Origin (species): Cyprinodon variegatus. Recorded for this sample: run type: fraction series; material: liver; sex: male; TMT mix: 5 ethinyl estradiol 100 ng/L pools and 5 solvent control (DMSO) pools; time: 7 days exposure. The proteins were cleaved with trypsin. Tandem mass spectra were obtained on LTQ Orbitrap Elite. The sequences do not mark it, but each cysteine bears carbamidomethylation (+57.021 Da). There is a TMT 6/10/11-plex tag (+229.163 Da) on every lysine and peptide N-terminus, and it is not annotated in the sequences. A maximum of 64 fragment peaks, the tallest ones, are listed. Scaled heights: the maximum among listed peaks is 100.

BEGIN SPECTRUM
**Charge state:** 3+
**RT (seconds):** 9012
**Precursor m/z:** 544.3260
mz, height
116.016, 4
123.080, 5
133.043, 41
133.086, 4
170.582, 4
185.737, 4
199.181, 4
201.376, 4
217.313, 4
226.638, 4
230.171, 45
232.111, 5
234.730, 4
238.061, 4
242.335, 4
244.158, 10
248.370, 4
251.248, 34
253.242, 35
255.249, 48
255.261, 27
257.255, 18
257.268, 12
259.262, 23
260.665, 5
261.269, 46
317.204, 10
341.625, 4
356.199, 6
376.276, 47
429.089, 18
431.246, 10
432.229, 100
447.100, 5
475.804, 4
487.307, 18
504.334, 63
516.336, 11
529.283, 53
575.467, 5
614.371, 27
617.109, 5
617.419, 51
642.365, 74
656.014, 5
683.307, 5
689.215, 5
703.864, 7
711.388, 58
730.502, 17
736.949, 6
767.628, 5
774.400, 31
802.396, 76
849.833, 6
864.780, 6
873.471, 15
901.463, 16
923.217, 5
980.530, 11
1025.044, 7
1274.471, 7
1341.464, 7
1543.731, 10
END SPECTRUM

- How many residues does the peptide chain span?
  The peptide has 10 residues.

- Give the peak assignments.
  {"y_1": 376.276, "y_2": 504.334, "y_3": 617.419, "y_4": 730.502, "b_1": 317.204, "b_2": 432.229, "b_3": 529.283, "b_4": 642.365, "b_5": 802.396, "b_6": 901.463, "y_2-NH3": 487.307, "y_2-NH3++": 244.158, "a_4": 614.371, "a_5": 774.400, "a_6": 873.471, "C(cam) immonium": 133.043, "cleaved tag": 230.171}

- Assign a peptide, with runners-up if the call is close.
  SDPLCVLLQK - 0.99

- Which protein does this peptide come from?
  Copine-3 (A0A3Q2CA92), residues 26 to 35 (shared; other genes: 2).